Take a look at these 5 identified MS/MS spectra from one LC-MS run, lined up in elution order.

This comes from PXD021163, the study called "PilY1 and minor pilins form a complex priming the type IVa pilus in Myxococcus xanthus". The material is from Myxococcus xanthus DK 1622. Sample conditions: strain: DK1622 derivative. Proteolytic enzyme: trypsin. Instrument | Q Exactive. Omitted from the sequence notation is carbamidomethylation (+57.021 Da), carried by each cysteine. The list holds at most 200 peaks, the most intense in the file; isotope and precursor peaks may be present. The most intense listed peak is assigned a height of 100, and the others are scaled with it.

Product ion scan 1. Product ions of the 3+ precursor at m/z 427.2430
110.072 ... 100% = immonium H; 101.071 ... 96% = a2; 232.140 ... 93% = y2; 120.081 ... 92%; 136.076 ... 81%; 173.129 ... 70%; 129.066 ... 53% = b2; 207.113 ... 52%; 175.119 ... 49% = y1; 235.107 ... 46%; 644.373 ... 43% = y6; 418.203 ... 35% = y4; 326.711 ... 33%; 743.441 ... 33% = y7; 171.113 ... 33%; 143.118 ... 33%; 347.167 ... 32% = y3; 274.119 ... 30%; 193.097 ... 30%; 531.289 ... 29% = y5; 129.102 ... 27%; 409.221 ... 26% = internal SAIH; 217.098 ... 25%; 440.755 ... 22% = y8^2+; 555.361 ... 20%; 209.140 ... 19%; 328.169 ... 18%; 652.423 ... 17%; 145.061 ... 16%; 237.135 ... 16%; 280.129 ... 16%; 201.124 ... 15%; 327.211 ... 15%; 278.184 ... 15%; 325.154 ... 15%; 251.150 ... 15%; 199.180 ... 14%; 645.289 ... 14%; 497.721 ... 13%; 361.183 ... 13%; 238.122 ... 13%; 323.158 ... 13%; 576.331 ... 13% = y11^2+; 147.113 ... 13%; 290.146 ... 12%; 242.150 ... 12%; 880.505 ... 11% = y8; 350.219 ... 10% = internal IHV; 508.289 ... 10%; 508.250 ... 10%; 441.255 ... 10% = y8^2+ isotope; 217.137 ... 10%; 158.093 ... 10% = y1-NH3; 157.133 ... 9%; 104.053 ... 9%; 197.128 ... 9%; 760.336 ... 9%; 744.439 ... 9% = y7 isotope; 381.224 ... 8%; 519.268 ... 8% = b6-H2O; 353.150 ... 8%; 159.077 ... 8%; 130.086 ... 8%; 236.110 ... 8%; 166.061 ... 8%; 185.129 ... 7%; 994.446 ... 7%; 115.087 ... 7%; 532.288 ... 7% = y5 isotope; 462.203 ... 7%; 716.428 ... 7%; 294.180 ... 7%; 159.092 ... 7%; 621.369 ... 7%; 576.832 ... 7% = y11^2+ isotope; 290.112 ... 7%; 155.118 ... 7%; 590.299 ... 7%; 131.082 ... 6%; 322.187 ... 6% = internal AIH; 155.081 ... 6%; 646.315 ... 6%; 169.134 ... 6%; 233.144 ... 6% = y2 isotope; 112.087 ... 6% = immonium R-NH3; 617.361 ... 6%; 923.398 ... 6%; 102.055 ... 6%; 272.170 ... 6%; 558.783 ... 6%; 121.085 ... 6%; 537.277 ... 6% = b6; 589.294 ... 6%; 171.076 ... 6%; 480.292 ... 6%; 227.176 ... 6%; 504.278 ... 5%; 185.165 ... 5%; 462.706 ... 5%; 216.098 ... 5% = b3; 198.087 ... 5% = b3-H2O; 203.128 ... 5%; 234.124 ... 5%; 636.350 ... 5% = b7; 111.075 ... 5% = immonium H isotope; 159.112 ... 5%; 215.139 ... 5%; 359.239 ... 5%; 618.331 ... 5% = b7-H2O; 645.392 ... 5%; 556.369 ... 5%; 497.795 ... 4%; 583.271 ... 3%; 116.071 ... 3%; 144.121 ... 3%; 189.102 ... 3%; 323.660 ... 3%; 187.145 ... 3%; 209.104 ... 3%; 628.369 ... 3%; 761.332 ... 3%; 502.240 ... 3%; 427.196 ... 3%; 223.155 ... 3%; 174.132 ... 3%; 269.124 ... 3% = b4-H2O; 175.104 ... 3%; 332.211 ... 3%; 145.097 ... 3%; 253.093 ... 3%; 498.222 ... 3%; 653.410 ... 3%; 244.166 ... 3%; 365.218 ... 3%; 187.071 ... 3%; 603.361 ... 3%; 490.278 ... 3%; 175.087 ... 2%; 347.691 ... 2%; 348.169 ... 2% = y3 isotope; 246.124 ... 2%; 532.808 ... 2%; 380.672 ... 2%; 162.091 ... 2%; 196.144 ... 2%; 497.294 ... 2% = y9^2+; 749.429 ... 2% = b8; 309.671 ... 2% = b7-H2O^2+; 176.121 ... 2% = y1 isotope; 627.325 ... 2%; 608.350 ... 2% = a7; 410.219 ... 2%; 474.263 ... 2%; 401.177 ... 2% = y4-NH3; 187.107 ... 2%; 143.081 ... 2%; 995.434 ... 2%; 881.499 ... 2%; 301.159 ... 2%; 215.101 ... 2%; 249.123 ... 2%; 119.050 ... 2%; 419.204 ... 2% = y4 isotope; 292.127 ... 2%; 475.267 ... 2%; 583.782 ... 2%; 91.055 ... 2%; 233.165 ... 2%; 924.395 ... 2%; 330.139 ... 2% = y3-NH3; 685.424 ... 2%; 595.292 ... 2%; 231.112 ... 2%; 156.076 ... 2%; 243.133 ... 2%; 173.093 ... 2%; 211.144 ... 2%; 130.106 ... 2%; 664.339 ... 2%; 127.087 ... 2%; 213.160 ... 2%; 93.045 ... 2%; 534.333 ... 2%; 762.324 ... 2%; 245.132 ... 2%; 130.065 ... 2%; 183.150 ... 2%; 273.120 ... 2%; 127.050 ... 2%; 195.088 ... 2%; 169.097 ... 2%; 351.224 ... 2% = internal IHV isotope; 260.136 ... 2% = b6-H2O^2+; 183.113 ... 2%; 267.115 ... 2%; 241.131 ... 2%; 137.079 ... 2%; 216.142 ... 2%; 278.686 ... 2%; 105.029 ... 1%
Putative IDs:
- GASAIHVILADGR (99%)
Looks chimeric with: IGLAYDHFADR [z=3] - 171.11 = b2; 290.15 = y2; 361.18 = y3; 508.25 = y4; 760.34 = y6; 923.40 = y7

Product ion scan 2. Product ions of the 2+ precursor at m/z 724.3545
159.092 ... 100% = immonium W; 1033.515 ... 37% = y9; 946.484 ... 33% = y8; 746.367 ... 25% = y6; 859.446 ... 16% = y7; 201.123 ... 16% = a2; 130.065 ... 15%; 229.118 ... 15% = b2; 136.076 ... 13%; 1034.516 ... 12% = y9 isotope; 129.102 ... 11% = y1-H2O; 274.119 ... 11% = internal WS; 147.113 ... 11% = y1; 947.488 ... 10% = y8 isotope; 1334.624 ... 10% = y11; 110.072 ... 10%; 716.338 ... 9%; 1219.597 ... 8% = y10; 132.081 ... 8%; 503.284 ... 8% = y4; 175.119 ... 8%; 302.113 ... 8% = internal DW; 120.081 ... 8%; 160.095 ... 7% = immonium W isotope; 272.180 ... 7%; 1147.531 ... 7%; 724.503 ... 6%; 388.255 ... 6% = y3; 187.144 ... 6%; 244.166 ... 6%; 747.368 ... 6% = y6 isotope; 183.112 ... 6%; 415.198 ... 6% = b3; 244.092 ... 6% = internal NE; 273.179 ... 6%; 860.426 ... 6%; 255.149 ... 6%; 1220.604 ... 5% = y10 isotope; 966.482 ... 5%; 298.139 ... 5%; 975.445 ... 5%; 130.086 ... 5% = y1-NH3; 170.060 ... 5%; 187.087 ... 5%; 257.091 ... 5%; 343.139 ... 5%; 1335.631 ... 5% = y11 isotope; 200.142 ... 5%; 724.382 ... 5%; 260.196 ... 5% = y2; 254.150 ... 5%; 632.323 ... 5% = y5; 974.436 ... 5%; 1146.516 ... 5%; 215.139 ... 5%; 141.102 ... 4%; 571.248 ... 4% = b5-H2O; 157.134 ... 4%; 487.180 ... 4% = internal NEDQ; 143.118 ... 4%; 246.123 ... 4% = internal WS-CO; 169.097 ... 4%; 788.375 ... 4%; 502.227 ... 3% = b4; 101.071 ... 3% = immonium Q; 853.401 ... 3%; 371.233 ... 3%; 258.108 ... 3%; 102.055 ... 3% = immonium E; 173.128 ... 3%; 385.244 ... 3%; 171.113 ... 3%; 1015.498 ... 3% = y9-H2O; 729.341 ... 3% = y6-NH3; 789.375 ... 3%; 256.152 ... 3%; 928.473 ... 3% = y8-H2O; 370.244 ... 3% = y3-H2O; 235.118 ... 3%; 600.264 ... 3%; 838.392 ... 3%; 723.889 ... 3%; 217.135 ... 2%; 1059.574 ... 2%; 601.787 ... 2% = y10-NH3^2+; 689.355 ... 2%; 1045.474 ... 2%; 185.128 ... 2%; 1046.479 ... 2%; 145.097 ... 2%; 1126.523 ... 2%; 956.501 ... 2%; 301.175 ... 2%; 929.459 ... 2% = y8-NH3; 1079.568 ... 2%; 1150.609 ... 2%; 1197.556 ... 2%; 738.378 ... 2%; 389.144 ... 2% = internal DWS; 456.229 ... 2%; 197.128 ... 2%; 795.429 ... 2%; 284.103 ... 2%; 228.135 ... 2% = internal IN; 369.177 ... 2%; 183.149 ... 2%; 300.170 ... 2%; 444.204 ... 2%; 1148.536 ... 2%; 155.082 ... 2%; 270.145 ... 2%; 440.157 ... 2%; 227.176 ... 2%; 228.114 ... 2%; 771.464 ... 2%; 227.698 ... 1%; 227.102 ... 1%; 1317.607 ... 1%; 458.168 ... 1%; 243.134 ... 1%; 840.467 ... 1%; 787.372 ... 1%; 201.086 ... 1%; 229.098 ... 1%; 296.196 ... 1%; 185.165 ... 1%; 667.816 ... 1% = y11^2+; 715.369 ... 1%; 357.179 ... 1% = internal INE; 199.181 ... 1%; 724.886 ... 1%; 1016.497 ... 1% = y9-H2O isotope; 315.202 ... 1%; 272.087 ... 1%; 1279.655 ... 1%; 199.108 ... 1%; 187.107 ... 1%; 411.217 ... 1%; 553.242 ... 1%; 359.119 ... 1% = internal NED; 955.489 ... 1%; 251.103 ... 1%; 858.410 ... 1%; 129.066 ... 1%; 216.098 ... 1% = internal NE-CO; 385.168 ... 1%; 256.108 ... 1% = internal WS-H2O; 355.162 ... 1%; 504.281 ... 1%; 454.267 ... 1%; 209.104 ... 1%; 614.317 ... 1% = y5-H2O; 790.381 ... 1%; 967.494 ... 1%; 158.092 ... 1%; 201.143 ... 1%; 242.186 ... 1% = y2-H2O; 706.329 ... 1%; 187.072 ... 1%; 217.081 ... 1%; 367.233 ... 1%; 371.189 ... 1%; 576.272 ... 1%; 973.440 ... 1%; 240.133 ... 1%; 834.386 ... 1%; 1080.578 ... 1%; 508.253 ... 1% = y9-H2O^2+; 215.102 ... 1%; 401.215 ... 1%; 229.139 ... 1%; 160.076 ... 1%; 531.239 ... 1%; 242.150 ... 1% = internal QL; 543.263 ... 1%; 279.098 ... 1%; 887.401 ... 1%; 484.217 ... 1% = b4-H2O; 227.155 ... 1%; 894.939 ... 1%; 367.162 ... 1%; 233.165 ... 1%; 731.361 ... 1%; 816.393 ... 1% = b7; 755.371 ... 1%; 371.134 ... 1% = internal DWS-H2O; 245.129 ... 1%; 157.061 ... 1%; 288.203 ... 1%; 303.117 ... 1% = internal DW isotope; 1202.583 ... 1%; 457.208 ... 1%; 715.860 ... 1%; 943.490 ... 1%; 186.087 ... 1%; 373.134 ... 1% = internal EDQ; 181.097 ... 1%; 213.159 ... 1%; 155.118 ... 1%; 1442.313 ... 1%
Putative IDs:
- IDWSSINEDQLK (99%)

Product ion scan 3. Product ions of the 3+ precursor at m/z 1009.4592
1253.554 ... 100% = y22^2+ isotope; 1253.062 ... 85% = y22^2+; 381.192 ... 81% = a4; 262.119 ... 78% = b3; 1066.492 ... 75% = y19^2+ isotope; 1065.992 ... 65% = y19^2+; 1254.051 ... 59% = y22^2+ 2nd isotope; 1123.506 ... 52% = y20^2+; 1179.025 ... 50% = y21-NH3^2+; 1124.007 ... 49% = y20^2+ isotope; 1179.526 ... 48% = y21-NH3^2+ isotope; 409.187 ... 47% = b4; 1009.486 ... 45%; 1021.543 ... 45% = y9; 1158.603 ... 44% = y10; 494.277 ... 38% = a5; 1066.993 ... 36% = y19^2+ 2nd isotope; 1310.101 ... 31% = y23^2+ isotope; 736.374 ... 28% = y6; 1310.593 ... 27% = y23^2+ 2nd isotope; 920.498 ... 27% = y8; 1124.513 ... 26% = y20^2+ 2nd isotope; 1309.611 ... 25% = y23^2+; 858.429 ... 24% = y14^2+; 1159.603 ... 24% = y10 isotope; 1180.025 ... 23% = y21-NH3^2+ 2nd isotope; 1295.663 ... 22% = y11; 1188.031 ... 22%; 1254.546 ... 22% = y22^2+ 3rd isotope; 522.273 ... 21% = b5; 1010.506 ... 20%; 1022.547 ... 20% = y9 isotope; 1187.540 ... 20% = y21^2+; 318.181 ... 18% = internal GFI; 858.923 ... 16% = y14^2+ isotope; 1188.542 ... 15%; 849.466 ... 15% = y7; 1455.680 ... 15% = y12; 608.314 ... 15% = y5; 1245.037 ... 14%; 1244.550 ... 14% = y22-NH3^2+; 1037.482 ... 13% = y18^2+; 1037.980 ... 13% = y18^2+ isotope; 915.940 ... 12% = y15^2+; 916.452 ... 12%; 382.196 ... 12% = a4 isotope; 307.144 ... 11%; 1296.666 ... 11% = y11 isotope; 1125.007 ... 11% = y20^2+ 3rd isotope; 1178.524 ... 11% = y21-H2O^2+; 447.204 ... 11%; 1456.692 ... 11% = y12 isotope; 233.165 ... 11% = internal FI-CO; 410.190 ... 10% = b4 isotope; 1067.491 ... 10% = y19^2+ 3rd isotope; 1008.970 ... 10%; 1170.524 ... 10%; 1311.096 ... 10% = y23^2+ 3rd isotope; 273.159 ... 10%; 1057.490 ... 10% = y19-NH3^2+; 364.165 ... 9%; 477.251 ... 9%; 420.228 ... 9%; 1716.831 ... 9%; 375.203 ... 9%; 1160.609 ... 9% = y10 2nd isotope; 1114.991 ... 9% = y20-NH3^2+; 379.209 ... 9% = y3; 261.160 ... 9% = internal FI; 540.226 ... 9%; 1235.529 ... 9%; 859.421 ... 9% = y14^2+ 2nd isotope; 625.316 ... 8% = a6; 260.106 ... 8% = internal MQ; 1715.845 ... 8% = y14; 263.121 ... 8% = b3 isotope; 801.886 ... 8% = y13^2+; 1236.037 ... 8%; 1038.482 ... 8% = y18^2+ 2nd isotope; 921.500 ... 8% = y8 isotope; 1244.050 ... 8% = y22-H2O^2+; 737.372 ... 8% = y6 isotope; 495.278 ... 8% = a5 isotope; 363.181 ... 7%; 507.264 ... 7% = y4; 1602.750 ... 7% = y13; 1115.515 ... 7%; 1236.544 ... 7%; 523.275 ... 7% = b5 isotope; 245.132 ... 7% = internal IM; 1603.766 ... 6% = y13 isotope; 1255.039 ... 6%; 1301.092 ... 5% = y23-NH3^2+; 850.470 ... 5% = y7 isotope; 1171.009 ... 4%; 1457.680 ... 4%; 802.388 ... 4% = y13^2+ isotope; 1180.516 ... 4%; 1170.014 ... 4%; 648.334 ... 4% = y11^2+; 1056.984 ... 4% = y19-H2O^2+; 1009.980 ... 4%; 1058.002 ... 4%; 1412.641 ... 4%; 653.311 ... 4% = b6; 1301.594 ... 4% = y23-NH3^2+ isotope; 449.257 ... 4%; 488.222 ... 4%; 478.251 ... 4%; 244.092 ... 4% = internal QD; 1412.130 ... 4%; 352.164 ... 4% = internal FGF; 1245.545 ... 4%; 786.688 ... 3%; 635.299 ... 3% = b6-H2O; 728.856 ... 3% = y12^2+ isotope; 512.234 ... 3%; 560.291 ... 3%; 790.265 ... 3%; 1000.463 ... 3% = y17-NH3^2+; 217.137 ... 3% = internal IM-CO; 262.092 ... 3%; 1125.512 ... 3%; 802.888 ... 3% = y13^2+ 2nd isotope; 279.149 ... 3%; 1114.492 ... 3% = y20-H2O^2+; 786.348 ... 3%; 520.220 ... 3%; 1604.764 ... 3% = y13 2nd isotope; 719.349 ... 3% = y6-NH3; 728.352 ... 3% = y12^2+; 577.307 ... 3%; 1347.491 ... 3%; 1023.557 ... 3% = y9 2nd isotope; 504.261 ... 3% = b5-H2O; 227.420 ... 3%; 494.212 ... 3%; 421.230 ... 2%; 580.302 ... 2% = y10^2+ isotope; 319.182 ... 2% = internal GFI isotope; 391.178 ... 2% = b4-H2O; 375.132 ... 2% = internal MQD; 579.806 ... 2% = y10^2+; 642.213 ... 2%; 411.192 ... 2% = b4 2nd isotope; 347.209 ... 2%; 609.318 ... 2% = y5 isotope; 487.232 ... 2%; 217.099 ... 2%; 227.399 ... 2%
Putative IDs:
- GFGFIMQDGGGEDLFCHHTAIQTQGFR (99%)

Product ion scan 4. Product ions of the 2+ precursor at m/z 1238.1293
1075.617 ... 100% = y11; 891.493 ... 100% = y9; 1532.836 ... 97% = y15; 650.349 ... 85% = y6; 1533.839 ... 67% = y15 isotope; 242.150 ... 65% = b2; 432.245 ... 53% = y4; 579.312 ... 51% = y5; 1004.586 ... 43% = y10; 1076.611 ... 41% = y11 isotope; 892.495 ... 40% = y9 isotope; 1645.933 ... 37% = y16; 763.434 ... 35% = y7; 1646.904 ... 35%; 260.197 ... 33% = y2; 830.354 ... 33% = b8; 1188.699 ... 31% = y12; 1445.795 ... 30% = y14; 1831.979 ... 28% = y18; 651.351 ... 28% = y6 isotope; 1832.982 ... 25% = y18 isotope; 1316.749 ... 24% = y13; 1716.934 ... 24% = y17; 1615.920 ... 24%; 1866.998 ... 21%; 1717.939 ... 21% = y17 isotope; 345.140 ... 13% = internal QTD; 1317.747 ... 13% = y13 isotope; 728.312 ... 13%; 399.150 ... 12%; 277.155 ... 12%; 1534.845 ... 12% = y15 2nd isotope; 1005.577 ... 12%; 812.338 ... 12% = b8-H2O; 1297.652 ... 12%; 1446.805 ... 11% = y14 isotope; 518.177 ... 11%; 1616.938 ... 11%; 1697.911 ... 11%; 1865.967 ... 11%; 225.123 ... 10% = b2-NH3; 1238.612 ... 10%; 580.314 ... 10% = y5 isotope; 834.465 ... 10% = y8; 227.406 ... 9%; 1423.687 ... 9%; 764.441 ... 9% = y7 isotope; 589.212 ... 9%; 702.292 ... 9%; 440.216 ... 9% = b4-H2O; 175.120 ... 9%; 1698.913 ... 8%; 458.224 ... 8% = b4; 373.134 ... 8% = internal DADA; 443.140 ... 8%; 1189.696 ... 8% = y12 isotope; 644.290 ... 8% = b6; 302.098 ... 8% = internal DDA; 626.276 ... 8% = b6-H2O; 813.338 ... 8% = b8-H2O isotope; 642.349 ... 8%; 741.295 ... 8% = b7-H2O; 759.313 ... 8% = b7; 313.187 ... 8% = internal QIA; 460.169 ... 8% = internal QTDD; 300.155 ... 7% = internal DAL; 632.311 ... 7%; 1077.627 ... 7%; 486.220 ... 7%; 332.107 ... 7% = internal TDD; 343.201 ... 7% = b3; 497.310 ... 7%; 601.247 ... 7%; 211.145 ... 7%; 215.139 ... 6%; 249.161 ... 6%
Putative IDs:
- IQTDDADALSEQIALGAIAFGDLK (99%)

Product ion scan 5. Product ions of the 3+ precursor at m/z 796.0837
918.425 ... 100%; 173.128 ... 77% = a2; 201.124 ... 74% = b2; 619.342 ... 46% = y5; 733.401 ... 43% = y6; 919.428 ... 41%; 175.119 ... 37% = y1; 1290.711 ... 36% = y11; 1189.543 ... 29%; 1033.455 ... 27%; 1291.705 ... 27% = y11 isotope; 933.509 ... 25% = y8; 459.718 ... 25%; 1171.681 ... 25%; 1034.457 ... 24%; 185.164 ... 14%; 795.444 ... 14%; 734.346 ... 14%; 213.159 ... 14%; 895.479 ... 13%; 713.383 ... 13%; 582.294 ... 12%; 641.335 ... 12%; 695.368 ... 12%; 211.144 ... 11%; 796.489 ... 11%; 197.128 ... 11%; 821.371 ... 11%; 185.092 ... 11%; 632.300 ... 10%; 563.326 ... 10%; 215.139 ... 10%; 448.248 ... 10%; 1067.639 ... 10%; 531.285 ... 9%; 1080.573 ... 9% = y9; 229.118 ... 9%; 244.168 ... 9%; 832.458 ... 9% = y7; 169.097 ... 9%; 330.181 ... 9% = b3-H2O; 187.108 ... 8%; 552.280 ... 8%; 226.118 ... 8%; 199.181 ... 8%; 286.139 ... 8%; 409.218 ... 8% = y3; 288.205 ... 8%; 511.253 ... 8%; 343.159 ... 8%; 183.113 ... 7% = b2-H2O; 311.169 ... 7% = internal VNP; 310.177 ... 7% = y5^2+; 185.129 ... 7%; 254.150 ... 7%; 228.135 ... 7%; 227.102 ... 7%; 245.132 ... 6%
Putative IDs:
- LSFTAEYHFPLFTVNPLSFR (90%)
Looks chimeric with: TVADAAALLSVLAGVDPSDGATGASR [z=3] - 713.38 = b8; 821.37 = y9; 918.43 = y10; 1033.46 = y11; 1189.54 = y13